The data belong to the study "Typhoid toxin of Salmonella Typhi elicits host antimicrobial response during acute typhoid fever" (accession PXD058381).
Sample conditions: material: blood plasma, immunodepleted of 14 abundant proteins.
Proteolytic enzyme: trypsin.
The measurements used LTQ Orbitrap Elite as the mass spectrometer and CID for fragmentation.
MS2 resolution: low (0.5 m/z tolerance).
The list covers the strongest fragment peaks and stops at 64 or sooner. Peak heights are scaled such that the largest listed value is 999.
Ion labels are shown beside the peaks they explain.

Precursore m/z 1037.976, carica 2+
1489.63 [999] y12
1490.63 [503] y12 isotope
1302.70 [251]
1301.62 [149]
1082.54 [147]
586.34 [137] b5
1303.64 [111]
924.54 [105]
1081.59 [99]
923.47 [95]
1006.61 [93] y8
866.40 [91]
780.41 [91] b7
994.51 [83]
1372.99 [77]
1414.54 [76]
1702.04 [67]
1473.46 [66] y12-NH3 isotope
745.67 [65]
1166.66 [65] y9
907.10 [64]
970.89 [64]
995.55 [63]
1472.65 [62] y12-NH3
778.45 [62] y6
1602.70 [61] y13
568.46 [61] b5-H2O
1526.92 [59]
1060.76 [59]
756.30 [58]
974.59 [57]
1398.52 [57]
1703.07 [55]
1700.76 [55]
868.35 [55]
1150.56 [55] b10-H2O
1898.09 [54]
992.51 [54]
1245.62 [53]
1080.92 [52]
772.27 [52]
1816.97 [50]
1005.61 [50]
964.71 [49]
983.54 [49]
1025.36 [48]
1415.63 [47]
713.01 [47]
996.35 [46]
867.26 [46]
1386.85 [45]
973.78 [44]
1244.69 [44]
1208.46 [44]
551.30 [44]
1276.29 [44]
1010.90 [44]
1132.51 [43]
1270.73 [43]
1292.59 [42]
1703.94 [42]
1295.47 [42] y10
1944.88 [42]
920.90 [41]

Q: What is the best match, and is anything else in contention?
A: GKWTLPPEC(+57.02)VENNENC(+57.02)K [fairly high, 90%]